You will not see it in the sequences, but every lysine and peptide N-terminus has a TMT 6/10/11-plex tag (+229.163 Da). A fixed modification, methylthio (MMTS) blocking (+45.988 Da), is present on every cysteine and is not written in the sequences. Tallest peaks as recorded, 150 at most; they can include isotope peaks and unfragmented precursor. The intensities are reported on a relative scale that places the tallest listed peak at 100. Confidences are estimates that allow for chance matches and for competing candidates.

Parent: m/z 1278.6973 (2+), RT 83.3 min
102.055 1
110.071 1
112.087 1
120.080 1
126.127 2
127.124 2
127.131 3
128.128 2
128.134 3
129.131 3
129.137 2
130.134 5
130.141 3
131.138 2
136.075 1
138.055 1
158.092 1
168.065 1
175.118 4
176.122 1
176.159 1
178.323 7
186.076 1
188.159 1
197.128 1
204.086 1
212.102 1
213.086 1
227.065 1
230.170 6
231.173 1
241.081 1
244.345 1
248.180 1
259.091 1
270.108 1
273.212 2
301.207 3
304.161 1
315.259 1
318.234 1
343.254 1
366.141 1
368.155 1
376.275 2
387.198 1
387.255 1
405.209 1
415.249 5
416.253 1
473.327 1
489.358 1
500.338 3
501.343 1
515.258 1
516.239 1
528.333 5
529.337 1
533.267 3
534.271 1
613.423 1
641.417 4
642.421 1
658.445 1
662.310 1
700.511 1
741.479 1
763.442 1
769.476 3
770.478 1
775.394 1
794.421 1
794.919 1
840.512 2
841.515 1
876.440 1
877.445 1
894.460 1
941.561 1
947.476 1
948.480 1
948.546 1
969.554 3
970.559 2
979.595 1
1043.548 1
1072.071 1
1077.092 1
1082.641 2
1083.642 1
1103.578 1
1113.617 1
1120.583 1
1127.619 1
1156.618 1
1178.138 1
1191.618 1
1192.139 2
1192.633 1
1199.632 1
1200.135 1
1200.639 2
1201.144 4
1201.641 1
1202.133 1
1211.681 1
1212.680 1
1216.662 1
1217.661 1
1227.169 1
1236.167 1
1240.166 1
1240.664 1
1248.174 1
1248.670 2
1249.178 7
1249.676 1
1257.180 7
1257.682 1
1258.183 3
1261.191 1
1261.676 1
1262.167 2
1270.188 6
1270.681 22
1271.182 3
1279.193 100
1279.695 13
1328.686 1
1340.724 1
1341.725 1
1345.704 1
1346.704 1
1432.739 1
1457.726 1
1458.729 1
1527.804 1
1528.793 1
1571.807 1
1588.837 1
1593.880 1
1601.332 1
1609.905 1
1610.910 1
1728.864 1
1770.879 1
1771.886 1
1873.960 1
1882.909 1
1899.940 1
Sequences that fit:
* ANLLQAEIEELRATLEQTER, 99%
Modifications: only the fixed ones | Formula: C106[13C]4H187N30[15N]O38 | Explained intensity: 35% | Backbone bonds with an ion: 19 of 19 | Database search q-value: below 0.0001 | Order not fixed by the main ion series: none
Peak annotations: 102.055 imm. E, 112.087 imm. R-NH3, 126.127 reporter ion, 127.124 reporter ion, 127.131 reporter ion, 128.128 reporter ion, 128.134 reporter ion, 129.131 reporter ion, 129.137 reporter ion, 130.134 reporter ion, 130.141 reporter ion, 131.138 reporter ion, 158.092 y1-NH3, 175.118 y1, 176.122 y1+i, 230.170 intact tag, 231.173 intact tag+i, 273.212 a1, 301.207 b1, 304.161 y2, 387.198 y3-H2O, 387.255 a2, 405.209 y3, 415.249 b2, 416.253 b2+i, 500.338 a3, 501.343 a3+i, 515.258 y4-H2O, 516.239 y4-NH3, 528.333 b3, 529.337 b3+i, 533.267 y4, 534.271 y4+i, 613.423 a4, 641.417 b4, 642.421 b4+i, 662.310 y5, 741.479 a5, 769.476 b5, 770.478 b5+i, 775.394 y6, 794.421 y13^2, 794.919 y13^2+i, 840.512 b6, 841.515 b6+i, 876.440 y7, 877.445 y7+i, 894.460 y15^2, 941.561 a7, 947.476 y8, 948.480 y8+i, 969.554 b7, 970.559 b7+i, 1082.641 b8, 1083.642 b8+i, 1103.578 y9, 1199.632 y10-NH3, 1211.681 b9, 1212.680 b9+i, 1216.662 y10, 1217.661 y10+i, 1270.188 prec-NH3^2, 1328.686 y11-NH3, 1340.724 b10, 1341.725 b10+i, 1345.704 y11, 1346.704 y11+i, 1457.726 y12-NH3, 1458.729 y12-NH3+i, 1609.905 b12, 1610.910 b12+i, 1770.879 y15-NH3

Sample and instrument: Sample: Mus musculus. Sample details: strain: C57BL/6J; material: quadriceps muscle; extract: TiO2 phosphopeptide enrichment (acetyl-lysine flow-through); sex: female; mixed groups: young, aged, aged + Corylin, pooled reference. Protease: trypsin. The mass spectrometer used for acquisition was Orbitrap Fusion Lumos.